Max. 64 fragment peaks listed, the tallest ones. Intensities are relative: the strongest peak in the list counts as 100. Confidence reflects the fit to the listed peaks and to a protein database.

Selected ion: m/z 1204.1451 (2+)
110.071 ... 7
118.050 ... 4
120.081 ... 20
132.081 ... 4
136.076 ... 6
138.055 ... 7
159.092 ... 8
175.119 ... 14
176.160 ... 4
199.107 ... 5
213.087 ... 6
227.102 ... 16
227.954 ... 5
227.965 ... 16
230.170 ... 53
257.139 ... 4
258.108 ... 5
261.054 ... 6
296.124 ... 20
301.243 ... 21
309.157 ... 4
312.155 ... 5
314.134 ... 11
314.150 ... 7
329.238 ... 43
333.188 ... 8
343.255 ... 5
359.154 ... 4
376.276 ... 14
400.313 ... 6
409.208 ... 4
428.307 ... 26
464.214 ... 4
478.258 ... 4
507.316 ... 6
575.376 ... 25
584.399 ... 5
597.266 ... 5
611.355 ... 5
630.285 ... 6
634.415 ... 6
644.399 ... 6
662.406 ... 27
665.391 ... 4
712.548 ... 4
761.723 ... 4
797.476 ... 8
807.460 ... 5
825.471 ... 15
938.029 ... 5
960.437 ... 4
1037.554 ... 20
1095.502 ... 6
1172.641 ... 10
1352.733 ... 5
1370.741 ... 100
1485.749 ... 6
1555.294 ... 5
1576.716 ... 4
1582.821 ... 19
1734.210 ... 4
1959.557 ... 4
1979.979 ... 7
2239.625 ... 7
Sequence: [+229.1629]-VVFSYPDPTWLLLNAEGTR [99%]
Chemical formula: C110[13C]4H172N25[15N]O31
Error: -1.2 ppm
Bonds covered: 9 of 18
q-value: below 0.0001
Source protein: 1-Acylglycerol-3-phosphate O-acyltransferase 3, isoform E (Agpat3, D5AEK7)
Taxon: Drosophila melanogaster
Precursor neutral mass: 2406.276 Da
Order not fixed by the main ion series: P6-D7, P8-T9, W10-E16, G17-T18
Ions assigned: 120.08 -> imm. F, 136.08 -> imm. Y, 159.09 -> imm. W, 175.12 -> y1+, 199.11 -> PT internal, 213.09 -> PD internal, 230.17 -> tag ion, 258.11 -> AEG internal, 296.12 -> DPT-H2O internal, 301.24 -> a1+, 314.13 -> DPT internal, 329.24 -> b1+, 333.19 -> y3+, 359.15 -> AEGT internal, 400.31 -> a2+, 428.31 -> b2+, 575.38 -> b3+, 597.27 -> PDPTW internal, 611.36 -> PTWLL internal, 630.29 -> y6-NH3+, 634.42 -> a4+, 644.40 -> b4-H2O+, 662.41 -> b4+, 797.48 -> a5+, 807.46 -> b5-H2O+, 825.47 -> b5+, 1037.55 -> b7+, 1172.64 -> y10+, 1352.73 -> y12-H2O+, 1370.74 -> y12+, 1582.82 -> y14+, 1979.98 -> y17+

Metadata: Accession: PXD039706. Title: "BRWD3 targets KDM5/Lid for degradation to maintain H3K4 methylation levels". Species: Drosophila melanogaster. The study asks how the Cul4-DDB1 substrate receptor BRWD3 controls H3K4 methylation in Drosophila. Anti-HA immunoprecipitates from embryos expressing BRWD3-HA and from Oregon-R control embryos (three biological replicates each) were TMT-labelled, pooled and analysed together to find BRWD3 interactors. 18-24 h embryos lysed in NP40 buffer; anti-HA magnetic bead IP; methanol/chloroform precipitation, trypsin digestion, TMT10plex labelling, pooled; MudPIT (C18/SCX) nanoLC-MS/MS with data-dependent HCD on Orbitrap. Conditions of this sample: material: embryos; time: 18-24 h after egg laying; extract: anti-HA immunoprecipitation; mixed conditions: BRWD3-HA IP and Oregon-R control IP, 3 replicates each. The peptides come from proteins digested with trypsin. The peptide ions were fragmented by HCD; the mass spectrometer was Orbitrap Fusion.